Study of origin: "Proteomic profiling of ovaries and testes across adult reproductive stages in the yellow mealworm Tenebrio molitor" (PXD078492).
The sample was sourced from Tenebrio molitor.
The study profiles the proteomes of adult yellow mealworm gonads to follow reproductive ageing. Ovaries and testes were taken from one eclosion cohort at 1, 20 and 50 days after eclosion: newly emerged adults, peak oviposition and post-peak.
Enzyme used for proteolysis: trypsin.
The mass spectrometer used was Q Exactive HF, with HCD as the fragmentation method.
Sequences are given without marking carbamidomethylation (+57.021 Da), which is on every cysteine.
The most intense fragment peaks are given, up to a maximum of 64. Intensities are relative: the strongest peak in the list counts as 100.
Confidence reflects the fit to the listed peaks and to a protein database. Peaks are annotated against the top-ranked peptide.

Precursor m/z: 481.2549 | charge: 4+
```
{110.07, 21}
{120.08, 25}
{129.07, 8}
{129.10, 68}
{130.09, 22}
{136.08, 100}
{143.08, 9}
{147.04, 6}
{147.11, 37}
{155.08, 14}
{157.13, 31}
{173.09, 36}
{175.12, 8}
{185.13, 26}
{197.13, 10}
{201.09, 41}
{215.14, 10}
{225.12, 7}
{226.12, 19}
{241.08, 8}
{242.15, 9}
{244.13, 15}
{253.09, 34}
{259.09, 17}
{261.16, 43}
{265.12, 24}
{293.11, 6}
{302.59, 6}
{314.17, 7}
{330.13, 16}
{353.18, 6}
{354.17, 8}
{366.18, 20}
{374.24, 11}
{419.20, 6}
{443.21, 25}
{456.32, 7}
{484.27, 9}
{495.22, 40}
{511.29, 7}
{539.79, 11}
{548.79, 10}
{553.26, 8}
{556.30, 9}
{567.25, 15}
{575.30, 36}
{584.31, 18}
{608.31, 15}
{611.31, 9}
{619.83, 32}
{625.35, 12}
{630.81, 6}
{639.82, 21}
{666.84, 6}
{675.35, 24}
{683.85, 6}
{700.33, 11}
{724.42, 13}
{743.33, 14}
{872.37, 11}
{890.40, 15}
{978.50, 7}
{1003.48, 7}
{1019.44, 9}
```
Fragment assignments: 147.11 y1 +K, 261.16 y2 +N, 374.24 y3 +L, 511.29 y4 +H, 625.35 y5 +N, 724.42 y6 +V, 484.27 y8 2+ +DK, 548.79 y9 2+ +E, 584.31 y10 2+ +A, 619.83 y11 2+ +A, 683.85 y12 2+ +Q, 185.13 b2 +IA, 314.17 b3 +E, 443.21 b4 +E, 556.30 b5 +L, 129.10 y1-H2O, 130.09 y1-NH3, 244.13 y2-NH3, 539.79 y9-H2O 2+, 575.30 y10-H2O 2+, 611.31 y11-NH3 2+, 675.35 y12-NH3 2+, 157.13 a2, 330.13 internal AEE, 110.07 imm H
Matches:
1. IAEELQAAEDKVNHLNK, probability 99%
Calculated mass: 1920.9905 Da
Mass error: -0.0 ppm
Backbone bonds with an ion: 14 of 16
From protein: Myosin heavy chain, muscle (GEV33_005107, A0A8J6HQ90)
Location: 1408-1424
Species: Tenebrio molitor
Looks chimeric with: DHIEIAENYHFYENK, 4+, precursor 481.22. Ions: 253.09 b2, 366.18 b3, 495.22 b4, 553.26 y4, 608.31 b5, 700.33 y5